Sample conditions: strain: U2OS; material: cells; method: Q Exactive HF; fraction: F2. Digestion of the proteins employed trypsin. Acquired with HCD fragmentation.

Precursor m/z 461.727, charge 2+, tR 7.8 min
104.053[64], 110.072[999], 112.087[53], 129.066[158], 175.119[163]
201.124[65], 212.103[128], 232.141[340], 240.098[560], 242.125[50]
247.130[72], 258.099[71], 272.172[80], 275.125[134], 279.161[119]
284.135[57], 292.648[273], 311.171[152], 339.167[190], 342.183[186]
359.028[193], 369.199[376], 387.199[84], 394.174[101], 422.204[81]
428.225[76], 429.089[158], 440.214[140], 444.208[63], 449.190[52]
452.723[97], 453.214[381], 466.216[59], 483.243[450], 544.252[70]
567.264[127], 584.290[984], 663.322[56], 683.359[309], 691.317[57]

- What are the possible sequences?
  (-17.03)-QQVTNHGR
Reliability: 99%

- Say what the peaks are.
  imm(H) (110.072); imm(R-NH3) (112.087); y(1) (175.119); VT internal (201.124); a(2) (212.103); y(2) (232.141); b(2) (240.098); y(4)^2 (242.125); y(5)-NH3^2 (284.135); y(5)^2 (292.648); a(3) (311.171); b(3) (339.167); y(6)^2 (342.183); y(3) (369.199); b(4)-H2O (422.204); b(4) (440.214); p-H2O^2 (452.723); p-NH3^2 (453.214); y(4)-NH3 (466.216); y(4) (483.243); y(5)-NH3 (567.264); y(5) (584.290); a(6) (663.322); y(6) (683.359); b(6) (691.317)

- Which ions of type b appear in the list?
  b2, b3, b4 and b6.

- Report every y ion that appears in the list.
  y1, y2, y3, y4, y5 and y6.